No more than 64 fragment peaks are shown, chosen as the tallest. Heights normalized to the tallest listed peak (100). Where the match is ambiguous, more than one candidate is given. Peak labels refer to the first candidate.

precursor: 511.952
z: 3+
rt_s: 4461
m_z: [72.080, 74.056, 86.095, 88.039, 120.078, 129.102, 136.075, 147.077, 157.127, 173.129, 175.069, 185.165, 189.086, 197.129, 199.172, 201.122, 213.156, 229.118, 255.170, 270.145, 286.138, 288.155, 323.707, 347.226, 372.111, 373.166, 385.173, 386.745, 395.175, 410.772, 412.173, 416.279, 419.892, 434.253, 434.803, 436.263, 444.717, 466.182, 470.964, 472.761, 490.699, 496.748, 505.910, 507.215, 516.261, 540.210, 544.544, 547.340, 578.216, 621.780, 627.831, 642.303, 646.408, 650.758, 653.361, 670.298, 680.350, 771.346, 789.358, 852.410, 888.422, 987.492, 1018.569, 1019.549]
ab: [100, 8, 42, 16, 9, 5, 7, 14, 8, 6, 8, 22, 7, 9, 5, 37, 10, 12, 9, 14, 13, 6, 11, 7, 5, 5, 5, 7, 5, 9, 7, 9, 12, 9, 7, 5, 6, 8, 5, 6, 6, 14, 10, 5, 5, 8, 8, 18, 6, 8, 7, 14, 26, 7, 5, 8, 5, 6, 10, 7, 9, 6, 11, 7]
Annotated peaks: y3 347.226, y4 434.253, y5 547.340, y6 646.408, y6²⁺ 323.707, y10 1018.569, y13²⁺ 653.361, b2 229.118, b5 516.261, b8 789.358, b9 888.422, b10 987.492, y1-H2O 129.102, y9-NH3²⁺ 472.761, b7-H2O 670.298, b8-H2O 771.346, a1 88.039, a2 201.122, a3 288.155, internal-SS-CO 147.077, internal-SS 175.069, internal-VI-CO 185.165, internal-VI 213.156, internal-IGD 286.138, internal-SIGD 373.166, imm(V) 72.080, imm(L/I) 86.095
Rank 1: DLSSIGDTVVISVTK - 0.99
PTMs: none
Formula: C66H116N16O25
Monoisotopic mass: 1532.8298 Da
Backbone bonds with an ion: 7 of 14
From protein: DNA sliding clamp PCNA (L484_022083, W9RPL7)
Location: 150-164

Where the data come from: Sample species: Morus alba. Proteins were cut into peptides with trypsin. MS instrument: 6550 iFunnel Q-TOF LC/MS | fragmentation: CID.